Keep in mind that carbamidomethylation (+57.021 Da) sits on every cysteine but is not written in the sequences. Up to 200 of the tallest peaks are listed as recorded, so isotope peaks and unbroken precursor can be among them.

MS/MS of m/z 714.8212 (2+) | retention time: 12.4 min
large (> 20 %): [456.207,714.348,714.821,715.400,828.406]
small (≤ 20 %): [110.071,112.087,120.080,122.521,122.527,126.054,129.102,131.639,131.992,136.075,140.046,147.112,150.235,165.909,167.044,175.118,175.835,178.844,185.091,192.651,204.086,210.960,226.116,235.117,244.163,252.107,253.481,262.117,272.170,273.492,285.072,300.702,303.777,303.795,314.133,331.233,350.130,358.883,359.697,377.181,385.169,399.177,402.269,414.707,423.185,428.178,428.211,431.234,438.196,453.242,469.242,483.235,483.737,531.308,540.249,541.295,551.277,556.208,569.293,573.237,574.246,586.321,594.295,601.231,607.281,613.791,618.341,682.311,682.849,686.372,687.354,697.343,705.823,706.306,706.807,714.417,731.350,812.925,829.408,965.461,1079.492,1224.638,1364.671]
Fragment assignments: 175.118: y1 +R; 431.234: y4 +QAG; 594.295: y5 +Y; 731.350: y6 +H; 828.406: y7 +P; 414.707: y7^2+; 965.461: y8 +H; 483.235: y8^2+; 1079.492: y9 +N; 540.249: y9^2+; 613.791: y10^2+ +F; 350.130: b3 +SDF; 601.231: b5 +NH; 573.237: a5; 706.306: prec-NH3^2+; 714.821: prec^2+; 399.177: int. FNH; 110.071: immonium H; 112.087: immonium R-NH3; 120.080: immonium F; 136.075: immonium Y; 483.737: y8^2+ isotope; 706.807: prec-NH3^2+ isotope; 829.408: y7 isotope
Assignment: SDFNHPHYQAGR, 0.99
PTMs: none
Share of listed intensity explained: 33%
Bonds covered: 8 of 11
Source protein: Cytosolic non-specific dipeptidase-like isoform X1 (LOC116307316, A0A6P8J1E9)
Position in protein: 389-400
Termini: one end was not made by the enzyme

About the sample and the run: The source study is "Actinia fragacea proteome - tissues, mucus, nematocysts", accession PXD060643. Sample: Actinia fragacea. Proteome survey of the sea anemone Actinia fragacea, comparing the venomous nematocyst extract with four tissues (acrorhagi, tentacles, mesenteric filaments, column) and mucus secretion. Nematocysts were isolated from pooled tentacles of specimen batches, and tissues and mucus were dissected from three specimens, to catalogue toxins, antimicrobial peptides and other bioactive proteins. Sample details: extract: SDT buffer protein extract, trypsin digest. The proteins underwent trypsin digestion. For these measurements the instrument was Q Exactive HF and fragmentation was done by HCD.